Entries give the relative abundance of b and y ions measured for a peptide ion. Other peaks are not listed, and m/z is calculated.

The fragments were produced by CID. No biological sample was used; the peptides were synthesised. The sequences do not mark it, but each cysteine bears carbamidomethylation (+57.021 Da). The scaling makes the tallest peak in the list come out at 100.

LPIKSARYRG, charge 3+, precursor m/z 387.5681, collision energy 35
#1 198.1055 <1> = y(3)++
#2 211.1441 <3> = b(2)
#3 232.1404 <1> = y(2)
#4 270.1812 <1> = b(5)++
#5 276.1561 <1> = y(4)++
#6 311.6746 <1> = y(5)++
#7 324.2282 <1> = b(3)
#8 355.1906 <3> = y(6)++
#9 383.7503 <1> = b(7)++
#10 395.2037 <1> = y(3)
#11 419.2381 <12> = y(7)++
#12 452.3231 <1> = b(4)
#13 475.7802 <47> = y(8)++
#14 524.3065 <100> = y(9)++
#15 539.3552 <1> = b(5)
#16 543.3326 <1> = b(9)++
#17 551.3049 <1> = y(4)
#18 622.3420 <1> = y(5)
#19 709.3740 <1> = y(6)
#20 837.4689 <1> = y(7)

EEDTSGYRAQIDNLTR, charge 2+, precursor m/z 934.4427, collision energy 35
#1 276.1666 <1> = y(2)
#2 374.1194 <1> = b(3)
#3 389.2507 <1> = y(3)
#4 503.2936 <52> = y(4)
#5 505.2147 <1> = b(9)++
#6 543.8044 <1> = y(9)++
#7 562.1991 <1> = b(5)
#8 569.2440 <1> = b(10)++
#9 618.3206 <4> = y(5)
#10 619.2206 <1> = b(6)
#11 625.3360 <1> = y(10)++
#12 653.8467 <1> = y(11)++
#13 683.2995 <1> = b(12)++
#14 697.3628 <2> = y(12)++
#15 731.4046 <4> = y(6)
#16 740.3210 <1> = b(13)++
#17 747.8866 <100> = y(13)++
#18 782.2839 <1> = b(7)
#19 796.8630 <5> = b(14)++
#20 805.4001 <22> = y(14)++
#21 847.3868 <1> = b(15)++
#22 859.4632 <5> = y(7)
#23 869.9214 <22> = y(15)++
#24 930.5003 <1> = y(8)
#25 938.3850 <1> = b(8)
#26 1009.4221 <1> = b(9)
#27 1137.4807 <2> = b(10)
#28 1249.6648 <1> = y(10)
#29 1250.5648 <3> = b(11)
#30 1306.6863 <1> = y(11)
#31 1365.5917 <57> = b(12)
#32 1393.7183 <1> = y(12)
#33 1479.6346 <1> = b(13)
#34 1494.7660 <1> = y(13)
#35 1592.7188 <2> = b(14)
#36 1693.7664 <3> = b(15)
#37 1738.8354 <1> = y(15)

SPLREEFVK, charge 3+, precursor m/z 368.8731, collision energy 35
#1 123.5942 <1> = y(2)++
#2 147.1128 <2> = y(1)
#3 185.0921 <6> = b(2)
#4 197.1284 <1> = y(3)++
#5 227.6423 <2> = b(4)++
#6 246.1812 <1> = y(2)
#7 292.1635 <1> = b(5)++
#8 298.1761 <1> = b(3)
#9 326.1711 <1> = y(5)++
#10 356.6848 <7> = b(6)++
#11 393.2496 <4> = y(3)
#12 404.2216 <10> = y(6)++
#13 430.2191 <2> = b(7)++
#14 454.2773 <1> = b(4)
#15 460.7636 <100> = y(7)++
#16 479.7533 <1> = b(8)++
#17 509.2900 <44> = y(8)++
#18 522.2922 <1> = y(4)
#19 583.3198 <1> = b(5)
#20 651.3348 <1> = y(5)
#21 712.3624 <1> = b(6)
#22 807.4359 <1> = y(6)
#23 859.4308 <1> = b(7)

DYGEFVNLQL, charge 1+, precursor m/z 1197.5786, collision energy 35
#1 336.1190 <1> = b(3)
#2 373.2445 <1> = y(3)
#3 465.1616 <1> = b(4)
#4 487.2875 <4> = y(4)
#5 586.3559 <4> = y(5)
#6 612.2300 <4> = b(5)
#7 711.2985 <18> = b(6)
#8 733.4243 <4> = y(6)
#9 825.3414 <12> = b(7)
#10 862.4669 <1> = y(7)
#11 919.4883 <6> = y(8)
#12 938.4254 <100> = b(8)
#13 1066.4840 <66> = b(9)
#14 1082.5516 <2> = y(9)

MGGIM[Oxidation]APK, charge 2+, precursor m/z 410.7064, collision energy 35
#1 147.1128 <1> = y(1)
#2 189.0692 <11> = b(2)
#3 231.6227 <1> = y(4)++
#4 244.1656 <6> = y(2)
#5 246.0907 <5> = b(3)
#6 288.1647 <1> = y(5)++
#7 315.2027 <8> = y(3)
#8 316.6754 <2> = y(6)++
#9 345.1862 <2> = y(7)++
#10 359.1747 <6> = b(4)
#11 462.2381 <21> = y(4)
#12 506.2101 <3> = b(5)
#13 575.3221 <5> = y(5)
#14 577.2473 <4> = b(6)
#15 632.3436 <36> = y(6)
#16 674.3000 <1> = b(7)
#17 689.3651 <100> = y(7)

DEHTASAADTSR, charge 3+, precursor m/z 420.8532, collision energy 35
#1 175.1190 <2> = y(1)
#2 182.1030 <1> = y(3)++
#3 191.5715 <1> = b(3)++
#4 239.6164 <8> = y(4)++
#5 242.0953 <1> = b(4)++
#6 245.0768 <2> = b(2)
#7 262.1510 <8> = y(2)
#8 275.1350 <18> = y(5)++
#9 277.6139 <3> = b(5)++
#10 310.6536 <9> = y(6)++
#11 321.1299 <4> = b(6)++
#12 354.1696 <7> = y(7)++
#13 356.6485 <29> = b(7)++
#14 363.1987 <25> = y(3)
#15 382.1357 <3> = b(3)
#16 389.6881 <4> = y(8)++
#17 392.1670 <100> = b(8)++
#18 449.6805 <33> = b(9)++
#19 478.2256 <71> = y(4)
#20 483.1834 <2> = b(4)
#21 500.2043 <15> = b(10)++
#22 508.7414 <3> = y(10)++
#23 543.7203 <2> = b(11)++
#24 549.2627 <22> = y(5)
#25 554.2205 <7> = b(5)
#26 573.2627 <2> = y(11)++
#27 620.2998 <2> = y(6)
#28 641.2526 <8> = b(6)
#29 707.3318 <1> = y(7)
#30 712.2897 <21> = b(7)
#31 783.3268 <6> = b(8)
#32 898.3537 <1> = b(9)

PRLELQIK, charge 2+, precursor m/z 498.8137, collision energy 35
#1 147.1128 <7> = y(1)
#2 248.6475 <1> = b(4)++
#3 251.1734 <1> = y(4)++
#4 254.1611 <15> = b(2)
#5 260.1969 <20> = y(2)
#6 305.1896 <3> = b(5)++
#7 315.6947 <1> = y(5)++
#8 367.2452 <11> = b(3)
#9 369.2189 <23> = b(6)++
#10 372.2367 <1> = y(6)++
#11 388.2554 <3> = y(3)
#12 425.7609 <2> = b(7)++
#13 450.2873 <4> = y(7)++
#14 496.2878 <1> = b(4)
#15 501.3395 <1> = y(4)
#16 609.3719 <21> = b(5)
#17 630.3821 <2> = y(5)
#18 737.4304 <100> = b(6)
#19 743.4662 <14> = y(6)
#20 850.5145 <70> = b(7)
#21 899.5673 <1> = y(7)

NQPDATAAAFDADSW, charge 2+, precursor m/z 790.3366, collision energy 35
#1 243.1088 <3> = b(2)
#2 292.1292 <8> = y(2)
#3 340.1616 <1> = b(3)
#4 407.1561 <5> = y(3)
#5 455.1885 <3> = b(4)
#6 478.1932 <6> = y(4)
#7 526.2256 <16> = b(5)
#8 593.2202 <68> = y(5)
#9 627.2733 <19> = b(6)
#10 698.3104 <32> = b(7)
#11 740.2886 <100> = y(6)
#12 769.3475 <70> = b(8)
#13 811.3257 <71> = y(7)
#14 840.3846 <83> = b(9)
#15 882.3629 <48> = y(8)
#16 953.4000 <25> = y(9)
#17 987.4531 <93> = b(10)
#18 1054.4476 <30> = y(10)
#19 1102.4800 <16> = b(11)
#20 1125.4847 <6> = y(11)
#21 1173.5171 <15> = b(12)
#22 1240.5117 <1> = y(12)
#23 1288.5441 <17> = b(13)
#24 1337.5645 <4> = y(13)
#25 1375.5760 <48> = b(14)

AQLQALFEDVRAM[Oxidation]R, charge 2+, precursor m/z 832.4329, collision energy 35
#1 313.1870 <9> = b(3)
#2 322.1544 <1> = y(2)
#3 393.1915 <4> = y(3)
#4 441.2456 <8> = b(4)
#5 512.2827 <11> = b(5)
#6 520.2531 <2> = y(8)++
#7 549.2926 <3> = y(4)
#8 612.3137 <4> = y(10)++
#9 625.3668 <19> = b(6)
#10 636.3408 <3> = b(11)++
#11 648.3610 <100> = y(5)
#12 671.8593 <1> = b(12)++
#13 732.8850 <9> = y(12)++
#14 745.3770 <5> = b(13)++
#15 763.3879 <14> = y(6)
#16 772.4352 <21> = b(7)
#17 892.4305 <5> = y(7)
#18 901.4778 <13> = b(8)
#19 1016.5048 <56> = b(9)
#20 1039.4989 <5> = y(8)
#21 1115.5731 <3> = b(10)
#22 1152.5830 <4> = y(9)
#23 1223.6201 <4> = y(10)
#24 1271.6743 <8> = b(11)
#25 1342.7114 <4> = b(12)
#26 1351.6787 <1> = y(11)
#27 1464.7628 <1> = y(12)
#28 1489.7468 <10> = b(13)